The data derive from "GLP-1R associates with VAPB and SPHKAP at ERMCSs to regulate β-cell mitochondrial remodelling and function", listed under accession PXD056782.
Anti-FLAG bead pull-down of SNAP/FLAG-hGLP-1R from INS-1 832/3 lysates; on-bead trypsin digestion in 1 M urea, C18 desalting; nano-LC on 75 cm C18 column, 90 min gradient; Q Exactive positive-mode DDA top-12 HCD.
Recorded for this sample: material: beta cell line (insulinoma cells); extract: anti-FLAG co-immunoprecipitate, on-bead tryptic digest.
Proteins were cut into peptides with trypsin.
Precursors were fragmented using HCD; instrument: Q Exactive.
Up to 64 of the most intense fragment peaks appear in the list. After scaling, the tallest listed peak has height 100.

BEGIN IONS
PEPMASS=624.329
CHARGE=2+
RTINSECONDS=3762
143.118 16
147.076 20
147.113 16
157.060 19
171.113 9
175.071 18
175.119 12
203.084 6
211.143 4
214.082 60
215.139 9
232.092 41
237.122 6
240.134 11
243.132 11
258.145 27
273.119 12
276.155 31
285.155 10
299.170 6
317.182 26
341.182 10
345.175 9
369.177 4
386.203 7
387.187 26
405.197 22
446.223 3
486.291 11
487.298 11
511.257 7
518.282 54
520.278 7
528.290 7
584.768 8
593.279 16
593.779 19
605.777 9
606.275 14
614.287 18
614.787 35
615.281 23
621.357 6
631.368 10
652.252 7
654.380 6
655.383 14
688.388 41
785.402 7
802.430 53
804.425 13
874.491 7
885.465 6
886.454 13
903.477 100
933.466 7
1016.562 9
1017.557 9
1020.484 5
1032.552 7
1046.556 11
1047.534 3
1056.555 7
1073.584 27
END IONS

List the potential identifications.
SSGLTNGILEEK
Conf.: 0.99

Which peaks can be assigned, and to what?
y1 147.113
y2 276.155
y3 405.197
y4 518.282
y5 631.368
y6 688.388
y7 802.430
y8 903.477
y9 1016.562
y10 1073.584
b2 175.071
b3 232.092
b4 345.175
b5 446.223
y2-H2O 258.145
y3-H2O 387.187
y7-NH3 785.402
y8-H2O 885.465
y8-NH3 886.454
y10-NH3 1056.555
y10-H2O^2 528.290
b2-H2O 157.060
b3-H2O 214.082
a2 147.076
a4 317.182
internal GL-CO 143.118
internal GL 171.113
internal LT 215.139
internal LE 243.132
internal TNG 273.119
internal NGI 285.155
internal GLTN 386.203
y9+i 1017.557

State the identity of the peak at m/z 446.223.
m/z 446.223 is due to b5, that is, the first 5 residues (SSGLT), charge 1+.

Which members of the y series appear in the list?
y1, y2, y3, y4, y5, y6, y7, y8, y9 and y10.